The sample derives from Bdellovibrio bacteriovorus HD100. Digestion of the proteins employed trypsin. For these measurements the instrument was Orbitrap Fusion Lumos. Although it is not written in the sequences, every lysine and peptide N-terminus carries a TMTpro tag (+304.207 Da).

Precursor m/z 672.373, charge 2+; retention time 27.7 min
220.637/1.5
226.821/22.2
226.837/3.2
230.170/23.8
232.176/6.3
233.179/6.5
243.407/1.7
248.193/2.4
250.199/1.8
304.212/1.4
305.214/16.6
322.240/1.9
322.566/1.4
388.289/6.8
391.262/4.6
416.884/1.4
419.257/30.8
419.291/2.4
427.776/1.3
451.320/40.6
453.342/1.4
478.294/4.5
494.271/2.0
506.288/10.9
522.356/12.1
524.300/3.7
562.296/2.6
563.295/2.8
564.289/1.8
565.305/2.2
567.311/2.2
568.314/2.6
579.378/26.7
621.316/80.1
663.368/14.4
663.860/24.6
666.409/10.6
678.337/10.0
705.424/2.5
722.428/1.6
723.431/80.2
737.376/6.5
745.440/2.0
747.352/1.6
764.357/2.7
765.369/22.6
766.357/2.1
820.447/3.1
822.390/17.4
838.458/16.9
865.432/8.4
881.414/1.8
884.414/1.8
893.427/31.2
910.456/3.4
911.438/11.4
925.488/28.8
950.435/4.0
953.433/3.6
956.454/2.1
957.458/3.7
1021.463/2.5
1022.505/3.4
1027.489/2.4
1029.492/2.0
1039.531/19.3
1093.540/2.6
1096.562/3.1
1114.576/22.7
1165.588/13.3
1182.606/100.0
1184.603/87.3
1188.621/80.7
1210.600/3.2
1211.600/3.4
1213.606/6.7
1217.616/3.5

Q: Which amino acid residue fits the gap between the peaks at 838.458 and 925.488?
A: Measured gap 87.030 versus residue mass 87.032: a match to serine (S).

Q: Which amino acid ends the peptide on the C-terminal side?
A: Lysine, K.

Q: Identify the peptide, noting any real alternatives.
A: NSDGSGAK
Reliability: 0.99

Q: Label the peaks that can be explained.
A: 305.214 [intact tag], 391.262 [a1], 419.257 [b1], 451.320 [y1], 478.294 [a2], 506.288 [b2], 522.356 [y2], 579.378 [y3], 621.316 [b3], 663.368 [precursor-H2O++], 663.860 [precursor-NH3++], 666.409 [y4], 678.337 [b4], 705.424 [y5-H2O], 723.431 [y5], 737.376 [a5], 747.352 [b5-H2O], 765.369 [b5], 820.447 [y6-H2O], 822.390 [b6], 838.458 [y6], 865.432 [a7], 893.427 [b7], 925.488 [y7]

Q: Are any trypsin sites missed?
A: Missed sites: 0.

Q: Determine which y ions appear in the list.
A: y1, y2, y3, y4, y5, y6 and y7.

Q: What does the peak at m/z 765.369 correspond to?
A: m/z: 765.369 | Ion: b5 | Description: the first 5 residues (NSDGS), charge 1+